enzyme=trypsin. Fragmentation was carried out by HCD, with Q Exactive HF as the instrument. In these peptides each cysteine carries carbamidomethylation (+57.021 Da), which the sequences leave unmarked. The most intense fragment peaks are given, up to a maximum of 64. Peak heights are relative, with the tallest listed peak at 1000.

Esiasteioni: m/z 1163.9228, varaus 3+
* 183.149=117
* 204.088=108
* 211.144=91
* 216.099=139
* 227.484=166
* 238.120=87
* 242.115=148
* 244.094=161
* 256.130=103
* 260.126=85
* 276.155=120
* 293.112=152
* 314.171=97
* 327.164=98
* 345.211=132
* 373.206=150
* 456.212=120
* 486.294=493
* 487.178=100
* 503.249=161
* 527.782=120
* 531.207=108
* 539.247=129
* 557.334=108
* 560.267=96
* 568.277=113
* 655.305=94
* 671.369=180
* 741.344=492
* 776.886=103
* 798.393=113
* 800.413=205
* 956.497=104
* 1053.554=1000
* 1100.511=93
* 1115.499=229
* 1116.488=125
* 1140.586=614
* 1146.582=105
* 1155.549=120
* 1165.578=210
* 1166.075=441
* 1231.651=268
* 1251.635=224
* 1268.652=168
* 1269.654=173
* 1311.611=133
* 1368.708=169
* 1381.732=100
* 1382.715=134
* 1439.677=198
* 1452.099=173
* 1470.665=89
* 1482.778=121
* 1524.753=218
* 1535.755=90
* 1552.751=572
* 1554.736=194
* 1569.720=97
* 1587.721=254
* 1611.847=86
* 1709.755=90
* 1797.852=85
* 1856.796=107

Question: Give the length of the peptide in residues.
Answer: The peptide has 32 residues.

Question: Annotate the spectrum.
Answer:
276.155: y2 +EK
486.294: y4 +PI
557.334: y5 +A
671.369: y6 +N
800.413: y7 +E
956.497: y9 +GV
1053.554: y10 +P
1140.586: y11 +S
1268.652: y12 +Q
1381.732: y13 +L
1482.778: y14 +T
1611.847: y15 +E
244.094: b2 +NE
487.178: b4 +NE
1115.499: b9
1311.611: b11 +PV
1439.677: b12 +Q
1552.751: b13 +L
776.886: b13^2+
1251.635: y12-NH3
1535.755: b13-NH3
216.099: a2
183.149: int LP-CO
211.144: int LP
238.120: int PSA-H2O
242.115: int SPG
256.130: int PSA
327.164: int PSAA
456.212: int PSAAE
1269.654: y12 13C

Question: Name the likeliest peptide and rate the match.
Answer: NENEETLERPVQLPSAAETLQSPGVENAPIEK
Certainty: high, 99%

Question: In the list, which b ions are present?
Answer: b2, b4, b9, b11, b12 and b13.

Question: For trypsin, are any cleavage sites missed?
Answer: Zero.